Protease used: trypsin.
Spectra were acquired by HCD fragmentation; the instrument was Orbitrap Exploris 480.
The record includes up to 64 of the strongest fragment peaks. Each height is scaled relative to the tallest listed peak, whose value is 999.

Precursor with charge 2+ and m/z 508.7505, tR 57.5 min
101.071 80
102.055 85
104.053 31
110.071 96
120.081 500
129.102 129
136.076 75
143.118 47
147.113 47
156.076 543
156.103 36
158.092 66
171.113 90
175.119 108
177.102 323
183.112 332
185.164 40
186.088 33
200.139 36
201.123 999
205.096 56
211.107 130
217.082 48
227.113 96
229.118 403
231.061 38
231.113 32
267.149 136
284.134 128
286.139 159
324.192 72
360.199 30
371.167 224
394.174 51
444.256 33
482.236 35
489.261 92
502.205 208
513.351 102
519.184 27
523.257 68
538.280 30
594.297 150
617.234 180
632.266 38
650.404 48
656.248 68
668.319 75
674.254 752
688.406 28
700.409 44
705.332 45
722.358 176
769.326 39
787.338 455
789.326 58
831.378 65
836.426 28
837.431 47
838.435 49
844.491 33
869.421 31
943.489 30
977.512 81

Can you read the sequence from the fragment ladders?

Neutral precursor mass: 1015.486 Da, from m/z 508.7505 at charge 2+.

y ions: C-terminus first, starting mass water plus a proton (19.018):
y1 175.119: +156.101 = R
y3 360.199: +185.080 = a gap (could be A + N, or G + Q, in either order)
y4 523.257: +163.058 = Y
y5 594.297: +71.040 = A
y6 722.358: +128.061 = Q
y7 869.421: +147.063 = F
Last y ion to whole peptide (MH+): 147.07 = F

Reading, N- to C-terminus: FFQAY<gap 185.080>R (unresolved stretches are given as masses).

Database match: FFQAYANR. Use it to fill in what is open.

AN accounts for the 185.080 gap (calc. 185.080).
Whole peptide: calculated 1015.488 Da, measured 1015.486.

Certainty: 0.99
Assignments: y1 = 175.119, y3 = 360.199, y4 = 523.257, y5 = 594.297, y6 = 722.358, y7 = 869.421, y1-NH3 = 158.092, y6-NH3 = 705.332, a2 = 267.149, immonium Q = 101.071, immonium F = 120.081, immonium Y = 136.076
Probable second peptide in the scan: EVLGDMSGAH (2+), giving y1 = 156.076, y2 = 227.113, b2 = 229.118, y3 = 284.134, y4 = 371.167, y5 = 502.205, y6 = 617.234, y7 = 674.254, y8 = 787.338